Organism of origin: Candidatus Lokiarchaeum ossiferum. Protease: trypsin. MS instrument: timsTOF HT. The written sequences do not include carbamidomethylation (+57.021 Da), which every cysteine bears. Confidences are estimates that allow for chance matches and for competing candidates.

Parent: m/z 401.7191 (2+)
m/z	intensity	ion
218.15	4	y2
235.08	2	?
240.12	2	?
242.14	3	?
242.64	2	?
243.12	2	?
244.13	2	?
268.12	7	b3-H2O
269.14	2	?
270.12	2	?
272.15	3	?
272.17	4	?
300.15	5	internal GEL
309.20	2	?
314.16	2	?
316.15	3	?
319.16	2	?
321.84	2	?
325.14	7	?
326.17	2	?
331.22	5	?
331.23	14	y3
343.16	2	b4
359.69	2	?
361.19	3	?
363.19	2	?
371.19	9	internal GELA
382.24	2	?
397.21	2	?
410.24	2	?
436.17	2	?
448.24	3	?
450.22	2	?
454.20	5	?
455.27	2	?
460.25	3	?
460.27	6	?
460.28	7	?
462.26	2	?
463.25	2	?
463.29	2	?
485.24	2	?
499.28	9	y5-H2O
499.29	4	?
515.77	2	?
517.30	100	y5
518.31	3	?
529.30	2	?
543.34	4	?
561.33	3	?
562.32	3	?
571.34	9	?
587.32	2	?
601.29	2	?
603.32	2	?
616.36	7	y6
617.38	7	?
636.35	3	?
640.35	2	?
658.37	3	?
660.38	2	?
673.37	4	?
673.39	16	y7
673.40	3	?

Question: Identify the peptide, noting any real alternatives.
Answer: EGVGELAK
Confidence: almost certain, 99%

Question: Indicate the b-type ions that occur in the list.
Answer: b4.

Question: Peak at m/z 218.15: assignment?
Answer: The ion y2 accounts for m/z 218.15: the last 2 residues (AK), charge 1+.